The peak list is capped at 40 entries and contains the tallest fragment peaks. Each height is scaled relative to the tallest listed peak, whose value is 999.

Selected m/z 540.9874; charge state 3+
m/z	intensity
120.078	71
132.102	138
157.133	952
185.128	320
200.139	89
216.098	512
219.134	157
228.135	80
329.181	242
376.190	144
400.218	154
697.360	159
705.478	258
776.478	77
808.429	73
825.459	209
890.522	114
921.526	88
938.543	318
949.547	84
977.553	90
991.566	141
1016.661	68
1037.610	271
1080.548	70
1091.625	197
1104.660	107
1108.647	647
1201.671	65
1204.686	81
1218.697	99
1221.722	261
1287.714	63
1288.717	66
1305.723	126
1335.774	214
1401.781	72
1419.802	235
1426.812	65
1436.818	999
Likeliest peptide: ALTNIAVLKHNLNSL [confident]
Formula: C72H125N21O21; Precursor mass error: +2.8 ppm; Explained intensity: 76%; Bonds covered: 10 of 14; Protein: HLA class II histocompatibility antigen, DQ alpha 1 chain (HLA-DQA1, P01909); Residues: 84-98; Taxon: Homo sapiens; Measured neutral mass: 1619.940 Da; Residues whose order the peaks leave open: A1-L2, H10-N13
Peak identities:
120.078	71	?
132.102	138	y1
157.133	952	a2
185.128	320	b2
200.139	89	NI-CO internal
216.098	512	TN internal
219.134	157	y2
228.135	80	NI internal
329.181	242	LTN internal
376.190	144	?
400.218	154	b4
697.360	159	y6
705.478	258	?
776.478	77	?
808.429	73	y7-NH3
825.459	209	y7
890.522	114	?
921.526	88	?
938.543	318	y8
949.547	84	?
977.553	90	?
991.566	141	?
1016.661	68	?
1037.610	271	y9
1080.548	70	?
1091.625	197	y10-NH3
1104.660	107	?
1108.647	647	y10
1201.671	65	?
1204.686	81	?
1218.697	99	?
1221.722	261	y11
1287.714	63	?
1288.717	66	?
1305.723	126	?
1335.774	214	y12
1401.781	72	?
1419.802	235	y13-NH3
1426.812	65	?
1436.818	999	y13

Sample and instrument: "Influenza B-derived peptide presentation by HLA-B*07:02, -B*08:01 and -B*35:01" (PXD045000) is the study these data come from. The sample was prepared from Homo sapiens. Sample conditions: strain: C1R.B*07:02; material: B-lymphoblastoid cells; genotype: transfected with HLA-B*07:02; treatment: uninfected; extract: HLA class I peptides immunopurified with W6/32 antibody; fraction: pool 7. Data were acquired on peptides that had not been treated with a protease. Mass spectrometer: Q Exactive.